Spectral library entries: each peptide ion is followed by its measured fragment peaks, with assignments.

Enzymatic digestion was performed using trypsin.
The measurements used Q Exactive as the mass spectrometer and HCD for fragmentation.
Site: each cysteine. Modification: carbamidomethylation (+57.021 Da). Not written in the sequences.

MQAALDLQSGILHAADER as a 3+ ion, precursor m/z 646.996
  101.071 Th / 14 "imm. Q"
  104.053 Th / 100 "imm. M"
  110.072 Th / 9 "imm. H"
  120.081 Th / 31
  136.076 Th / 23
  143.082 Th / 8 "internal-AA"
  149.075 Th / 49
  157.134 Th / 9
  163.112 Th / 10
  175.119 Th / 17 "y1"
  178.053 Th / 15
  187.145 Th / 10
  201.124 Th / 12 "internal-LD-CO"
  210.026 Th / 22
  215.139 Th / 8
  221.128 Th / 8
  229.118 Th / 17 "internal-LD"
  233.165 Th / 19
  243.080 Th / 23 "b2-NH3"
  260.107 Th / 61 "b2"
  300.155 Th / 22 "internal-ALD"
  304.161 Th / 86 "y2"
  331.145 Th / 32 "b3"
  371.193 Th / 14 "internal-AALD"
  490.226 Th / 12 "y4"
  534.775 Th / 9 "y10++"
  561.261 Th / 23 "y5"
  655.847 Th / 9
  698.322 Th / 38 "y6"
  712.856 Th / 14 "y13++"
  804.921 Th / 11 "y15++"
  811.410 Th / 39 "y7"
  840.426 Th / 8
  840.941 Th / 13
  886.430 Th / 9
  981.513 Th / 24 "y9"
  1068.544 Th / 61 "y10"
  1070.526 Th / 8
  1196.596 Th / 24 "y11"
  1310.670 Th / 10
Confidence: near certain, 99%

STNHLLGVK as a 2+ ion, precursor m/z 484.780
  110.072 Th / 75 "imm. H"
  116.071 Th / 32
  129.102 Th / 100 "y1-H2O"
  130.086 Th / 96 "y1-NH3"
  131.082 Th / 20
  141.113 Th / 19
  143.081 Th / 43
  147.113 Th / 98 "y1"
  161.092 Th / 39 "a2"
  167.093 Th / 20
  175.119 Th / 24
  178.054 Th / 19
  183.149 Th / 20
  189.087 Th / 25 "b2"
  195.087 Th / 36
  246.180 Th / 14 "y2"
  272.172 Th / 58
  303.203 Th / 32 "y3"
  303.376 Th / 14
  310.116 Th / 33
  333.720 Th / 26 "y6++"
  365.195 Th / 18 "internal-NHL"
  390.738 Th / 14 "y7++"
  409.230 Th / 20
  412.193 Th / 21 "a4"
  416.287 Th / 33 "y4"
  440.190 Th / 33 "b4"
  441.264 Th / 21 "y8++"
  467.225 Th / 16
  525.282 Th / 15
  529.369 Th / 34 "y5"
  546.286 Th / 32
  553.271 Th / 38 "b5"
  620.319 Th / 19
  659.368 Th / 31
  666.428 Th / 37 "y6"
  723.375 Th / 55 "b7"
  774.402 Th / 60
  780.469 Th / 42 "y7"
  822.444 Th / 17 "b8"
Confidence: near certain, 99%

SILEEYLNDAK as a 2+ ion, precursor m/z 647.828
  101.071 Th / 20
  120.081 Th / 44
  133.061 Th / 42
  173.129 Th / 100 "a2"
  176.107 Th / 18
  178.053 Th / 62
  200.103 Th / 42
  201.088 Th / 29
  201.123 Th / 49 "b2"
  210.025 Th / 26
  215.139 Th / 16
  218.114 Th / 19
  218.150 Th / 10 "y2"
  221.128 Th / 17
  226.119 Th / 16
  243.109 Th / 10
  243.134 Th / 25
  249.123 Th / 13
  301.115 Th / 11 "internal-NDA"
  314.208 Th / 10 "b3"
  344.158 Th / 12
  345.194 Th / 11
  373.187 Th / 11
  447.223 Th / 22 "y4"
  456.227 Th / 11
  551.257 Th / 9
  560.299 Th / 12 "y5"
  605.307 Th / 10
  664.351 Th / 10
  699.313 Th / 11
  716.336 Th / 29
  723.369 Th / 23 "y6"
  779.362 Th / 19
  852.410 Th / 35 "y7"
  878.438 Th / 26
  981.457 Th / 36 "y8"
  982.439 Th / 12
  991.508 Th / 12
  1094.542 Th / 29 "y9"
  1120.553 Th / 9
Confidence: near certain, 99%

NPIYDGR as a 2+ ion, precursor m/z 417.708
  103.022 Th / 6
  110.071 Th / 9
  129.102 Th / 8
  136.076 Th / 60 "imm. Y"
  147.113 Th / 8
  158.093 Th / 6 "y1-NH3"
  160.043 Th / 10
  175.119 Th / 12 "y1"
  178.054 Th / 23
  183.149 Th / 39 "internal-PI-CO"
  184.108 Th / 8 "a2"
  189.058 Th / 9
  195.076 Th / 13 "b2-NH3"
  210.025 Th / 13
  211.144 Th / 9 "internal-PI"
  212.175 Th / 16
  221.128 Th / 6
  232.141 Th / 100 "y2"
  266.150 Th / 10
  291.133 Th / 9
  308.162 Th / 14 "b3-NH3"
  317.153 Th / 7
  325.187 Th / 7 "b3"
  336.190 Th / 17
  341.145 Th / 11
  347.167 Th / 57 "y3"
  356.199 Th / 13
  360.687 Th / 9 "y6++"
  365.679 Th / 13
  382.081 Th / 22
  384.192 Th / 38
  399.997 Th / 6
  400.682 Th / 48
  510.231 Th / 80 "y4"
  569.224 Th / 7
  574.322 Th / 12
  623.315 Th / 39 "y5"
  633.295 Th / 9
  671.376 Th / 16
  720.365 Th / 7 "y6"
Confidence: near certain, 99%

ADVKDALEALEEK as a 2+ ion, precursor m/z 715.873
  102.055 Th / 9 "imm. E"
  120.081 Th / 25
  129.102 Th / 100 "y1-H2O"
  130.086 Th / 12 "y1-NH3"
  136.076 Th / 16
  143.118 Th / 12
  147.113 Th / 15 "y1"
  163.111 Th / 9
  171.112 Th / 8
  178.053 Th / 90
  187.071 Th / 7 "b2"
  187.145 Th / 21
  210.025 Th / 38
  215.139 Th / 11 "internal-LE-CO"
  219.150 Th / 11
  228.170 Th / 10 "internal-VK"
  243.135 Th / 7 "internal-LE"
  258.145 Th / 18 "a3"
  276.156 Th / 20 "y2"
  285.156 Th / 12
  353.064 Th / 7
  387.187 Th / 13 "y3-H2O"
  405.197 Th / 9 "y3"
  518.282 Th / 13 "y4"
  529.263 Th / 9 "b5"
  573.306 Th / 25 "y10++"
  589.318 Th / 12 "y5"
  622.843 Th / 21 "y11++"
  718.359 Th / 13 "y6"
  771.280 Th / 14
  831.438 Th / 14 "y7"
  851.511 Th / 9
  852.509 Th / 11
  902.490 Th / 25 "y8"
  903.472 Th / 8
  913.453 Th / 7 "b9"
  916.516 Th / 9
  1017.510 Th / 64 "y9"
  1145.589 Th / 15 "y10"
  1146.577 Th / 13
Confidence: near certain, 99%